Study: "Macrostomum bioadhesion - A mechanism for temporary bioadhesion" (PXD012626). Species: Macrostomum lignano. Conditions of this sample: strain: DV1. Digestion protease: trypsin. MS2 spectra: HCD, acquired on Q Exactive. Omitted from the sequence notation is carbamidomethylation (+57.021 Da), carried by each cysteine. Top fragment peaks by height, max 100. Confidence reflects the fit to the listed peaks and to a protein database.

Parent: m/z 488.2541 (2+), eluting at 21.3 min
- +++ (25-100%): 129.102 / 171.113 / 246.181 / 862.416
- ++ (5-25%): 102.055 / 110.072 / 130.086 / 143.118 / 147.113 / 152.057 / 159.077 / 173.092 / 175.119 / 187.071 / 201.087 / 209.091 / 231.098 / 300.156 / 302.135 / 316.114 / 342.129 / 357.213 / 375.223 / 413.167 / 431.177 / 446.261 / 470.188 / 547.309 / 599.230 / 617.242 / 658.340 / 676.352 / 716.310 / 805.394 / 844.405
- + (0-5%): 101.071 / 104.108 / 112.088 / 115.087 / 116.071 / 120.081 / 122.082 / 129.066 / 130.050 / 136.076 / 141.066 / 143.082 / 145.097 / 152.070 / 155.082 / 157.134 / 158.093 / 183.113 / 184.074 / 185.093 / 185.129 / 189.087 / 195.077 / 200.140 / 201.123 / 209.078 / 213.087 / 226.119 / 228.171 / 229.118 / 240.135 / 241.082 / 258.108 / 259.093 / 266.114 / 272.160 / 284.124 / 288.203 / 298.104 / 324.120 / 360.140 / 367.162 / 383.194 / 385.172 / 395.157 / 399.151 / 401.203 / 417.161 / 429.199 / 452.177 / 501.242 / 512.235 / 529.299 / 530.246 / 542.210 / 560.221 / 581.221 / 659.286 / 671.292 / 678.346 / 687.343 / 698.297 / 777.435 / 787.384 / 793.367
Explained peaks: 102.055 = Imm-E; 129.102 = y1-H2O+; 130.086 = y1-NH3+; 143.118 = a2+; 145.097 = int TA-CO; 147.113 = y1+; 155.082 = int TA-H2O; 159.077 = int GE-CO; 171.113 = b2+; 173.092 = int TA; 187.071 = int GE; 201.087 = int AE; 201.123 = int EV-CO; 213.087 = int ET-H2O; 228.171 = y2-H2O+; 229.118 = int EV; 231.098 = int ET; 241.082 = int EE-H2O; 246.181 = y2+; 259.093 = int EE; 272.160 = a3+; 284.124 = int ETA-H2O; 298.104 = int GEE-H2O; 300.156 = b3+; 302.135 = int ETA; 316.114 = int GEE; 342.129 = int EET-H2O; 357.213 = y3-H2O+; 360.140 = int EET; 375.223 = y3+; 401.203 = a4+; 417.161 = int GEET; 429.199 = b4+; 431.177 = int EETA; 446.261 = y4+; 512.235 = b5-H2O+; 529.299 = y5-H2O+; 530.246 = b5+; 547.309 = y5+; 658.340 = y6-H2O+; 676.352 = y6+; 787.384 = y7-H2O+; 805.394 = y7+; 844.405 = y8-H2O+; 862.416 = y8+
Top hit: IGEETAEVK
Est. probability: 0.99
Modified residues: none
Chemical formula: C41H70N10O17
Precursor mass error: +1.6 ppm
Intensity explained: 73%
Bond coverage: 8 of 8
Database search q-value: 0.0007
Neutral mass: 974.494 Da
Order not shown by the fragments: none